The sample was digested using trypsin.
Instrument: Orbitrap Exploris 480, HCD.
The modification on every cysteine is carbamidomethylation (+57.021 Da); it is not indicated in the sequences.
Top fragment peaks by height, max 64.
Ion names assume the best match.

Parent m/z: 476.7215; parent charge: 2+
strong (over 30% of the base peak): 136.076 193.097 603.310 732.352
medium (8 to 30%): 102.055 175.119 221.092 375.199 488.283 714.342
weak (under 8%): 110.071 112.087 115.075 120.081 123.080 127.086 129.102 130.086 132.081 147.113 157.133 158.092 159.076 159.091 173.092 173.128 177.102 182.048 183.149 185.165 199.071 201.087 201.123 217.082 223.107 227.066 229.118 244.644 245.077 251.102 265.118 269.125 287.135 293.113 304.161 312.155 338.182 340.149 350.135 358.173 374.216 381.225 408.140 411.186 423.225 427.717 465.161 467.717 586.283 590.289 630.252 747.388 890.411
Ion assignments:
175.119  y1+
304.161  y2+
375.199  y3+
488.283  y4+
244.644  y4++
603.310  y5+
732.352  y6+
221.092  b2+
350.135  b3+
465.161  b4+
158.092  y1-NH3+
287.135  y2-NH3+
358.173  y3-NH3+
586.283  y5-NH3+
714.342  y6-H2O+
193.097  a2+
467.717  parent-H2O++
173.092  int(AE-CO)
201.087  int(AE)
201.123  int(DL-CO)
217.082  int(ED-CO)
227.066  int(ED-H2O)
229.118  int(DL)
245.077  int(ED)
265.118  int(YE-CO)
293.113  int(YE)
408.140  int(YED)
102.055  E immonium
112.087  R-NH3 immonium
136.076  Y immonium
Best match: GYEDLAER (0.99)
Calculated mass: 951.4298 Da; Error: -1.4 ppm; Measured neutral mass: 951.428 Da; Residues the ladder does not order: G1-Y2